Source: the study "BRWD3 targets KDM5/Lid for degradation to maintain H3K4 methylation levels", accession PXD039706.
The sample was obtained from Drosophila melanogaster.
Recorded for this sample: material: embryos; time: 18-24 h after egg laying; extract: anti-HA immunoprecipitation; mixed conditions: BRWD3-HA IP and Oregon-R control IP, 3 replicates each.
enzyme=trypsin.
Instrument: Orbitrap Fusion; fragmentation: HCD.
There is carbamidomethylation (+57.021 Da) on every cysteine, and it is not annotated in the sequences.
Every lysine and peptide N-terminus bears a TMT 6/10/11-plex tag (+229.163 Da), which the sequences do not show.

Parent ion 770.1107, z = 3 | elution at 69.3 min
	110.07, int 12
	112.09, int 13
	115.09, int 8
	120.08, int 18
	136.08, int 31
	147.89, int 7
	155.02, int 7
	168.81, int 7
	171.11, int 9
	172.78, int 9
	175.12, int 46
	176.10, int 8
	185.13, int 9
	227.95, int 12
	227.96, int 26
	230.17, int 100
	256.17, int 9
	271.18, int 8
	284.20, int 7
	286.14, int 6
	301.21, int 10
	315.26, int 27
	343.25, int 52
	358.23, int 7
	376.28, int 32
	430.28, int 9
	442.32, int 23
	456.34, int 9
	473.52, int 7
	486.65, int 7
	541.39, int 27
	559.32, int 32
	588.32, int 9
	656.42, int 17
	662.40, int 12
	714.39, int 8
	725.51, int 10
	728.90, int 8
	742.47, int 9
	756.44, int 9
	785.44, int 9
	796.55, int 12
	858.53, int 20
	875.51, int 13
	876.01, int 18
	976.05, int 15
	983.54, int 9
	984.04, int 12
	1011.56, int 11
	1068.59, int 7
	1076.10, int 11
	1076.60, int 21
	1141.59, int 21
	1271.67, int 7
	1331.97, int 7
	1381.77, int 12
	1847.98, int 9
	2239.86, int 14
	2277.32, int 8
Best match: IVVLAATNRPQELDEAALR
Confidence: very strong
Runners-up: nothing close
Mods: only the fixed ones
Mass error: -0.5 ppm
Intensity explained: 49%
Species: Drosophila melanogaster
Neutral mass: 2307.310 Da
Order not shown by the fragments: L4-A5, T7-R9, P10-D14, A16-L18
Peak identities:
  112.09 imm(R-17)
  175.12 y1
  230.17 intact tag
  256.17 int(LAA)
  271.18 y2-17
  284.20 int(VLA)
  315.26 a1
  343.25 b1
  430.28 y4
  442.32 b2
  541.39 b3
  559.32 y5
  725.51 b5
  796.55 b6
  875.51 b14(2+)
  876.01 b14(2+) iso1
  983.54 y18(2+)
  984.04 y18(2+) iso1
  1141.59 y10